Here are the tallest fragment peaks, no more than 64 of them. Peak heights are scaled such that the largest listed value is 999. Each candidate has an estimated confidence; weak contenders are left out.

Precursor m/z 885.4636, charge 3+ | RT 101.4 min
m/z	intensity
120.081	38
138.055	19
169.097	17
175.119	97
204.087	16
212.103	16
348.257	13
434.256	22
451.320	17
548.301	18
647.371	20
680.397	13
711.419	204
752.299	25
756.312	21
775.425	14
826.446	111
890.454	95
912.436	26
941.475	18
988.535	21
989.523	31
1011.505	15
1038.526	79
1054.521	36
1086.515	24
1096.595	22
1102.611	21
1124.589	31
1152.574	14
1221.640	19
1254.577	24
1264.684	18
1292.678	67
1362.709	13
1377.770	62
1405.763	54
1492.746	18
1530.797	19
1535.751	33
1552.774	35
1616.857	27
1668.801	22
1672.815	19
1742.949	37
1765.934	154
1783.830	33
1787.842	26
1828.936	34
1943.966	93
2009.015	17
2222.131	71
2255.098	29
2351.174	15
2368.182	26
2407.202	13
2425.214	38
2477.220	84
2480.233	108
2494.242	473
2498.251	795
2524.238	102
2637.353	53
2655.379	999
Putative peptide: (tmtpro)-ENVQDVLPALPNPDDYFLLR plus a sodium ion in place of a proton (+21.982 Da), site not determined (prob. 0.90)
What each peak is: 120.081 immonium F | 175.119 y1 | 434.256 b1 | 548.301 b2 | 647.371 b3 | 711.419 y5 | 775.425 b4 | 826.446 y6 | 912.436 b5 | 941.475 y7 | 1011.505 b6 | 1038.526 y8 | 1096.595 a7 | 1124.589 b7 | 1152.574 y9 | 1221.640 b8 | 1264.684 a9 | 1292.678 b9 | 1362.709 y11 | 1377.770 a10 | 1405.763 b10 | 1530.797 y13 | 1616.857 b12 | 1742.949 y15 | 1828.936 b14 | 1943.966 b15

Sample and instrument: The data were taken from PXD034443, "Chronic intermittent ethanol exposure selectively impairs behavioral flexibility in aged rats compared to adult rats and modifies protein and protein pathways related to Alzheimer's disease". This sample is of Rattus norvegicus origin. Sample details: material: hippocampus; time: aged (70 weeks old at start); tmt mix: ethanol gavage and water gavage rats; fraction: 2. Digestion protease: trypsin. The instrument used was Q Exactive HF.